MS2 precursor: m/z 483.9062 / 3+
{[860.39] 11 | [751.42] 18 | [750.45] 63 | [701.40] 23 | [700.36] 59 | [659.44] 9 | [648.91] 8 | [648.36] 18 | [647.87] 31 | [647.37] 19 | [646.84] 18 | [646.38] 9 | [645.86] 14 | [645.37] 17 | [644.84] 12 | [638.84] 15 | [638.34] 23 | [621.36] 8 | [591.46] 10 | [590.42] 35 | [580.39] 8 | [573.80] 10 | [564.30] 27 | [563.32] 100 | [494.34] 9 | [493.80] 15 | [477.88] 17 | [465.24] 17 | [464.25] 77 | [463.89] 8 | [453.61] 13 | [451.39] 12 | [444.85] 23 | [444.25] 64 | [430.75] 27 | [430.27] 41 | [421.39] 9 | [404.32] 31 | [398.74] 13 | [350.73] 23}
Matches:
  [+304.2071]-VWC[+57.0215]HVC[+57.0215]ER (prob. 99%)
Modified residues: a TMTpro tag on the N-terminus, carbamidomethylation on C3 and carbamidomethylation on C6
Monoisotopic mass: 1448.6978 Da
Share of listed intensity explained: 66%
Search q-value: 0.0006
Protein match: Lymphocyte antigen 6 family member K (LY6K, F6QSP3)
Location: 41-48
Organism: Macaca mulatta
Order not fixed by the main ion series: none
Assigned peaks:
563.32	y4
464.25	y3
444.25	b4²⁺
750.45	b3
700.36	y5
590.42	b2
404.32	b1
564.30	y4+i
430.75	y6²⁺
638.34	b7²⁺
701.40	y5+i
350.73	y5²⁺
751.42	b3+i
465.24	y3+i
493.80	b5²⁺
860.39	y6
591.46	b2+i
573.80	b6²⁺

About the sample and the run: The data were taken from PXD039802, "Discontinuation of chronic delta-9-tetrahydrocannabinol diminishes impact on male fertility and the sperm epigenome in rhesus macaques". The sample was prepared from Macaca mulatta. Sample details: run type: fraction series; material: seminal fluid; mixed conditions: pre-THC, moderate THC, heavy THC and post-discontinuation samples plus pooled reference. Peptides were generated by digestion with trypsin. The mass spectrometer was Orbitrap Fusion. Expect fragment mass errors of up to 0.5 m/z.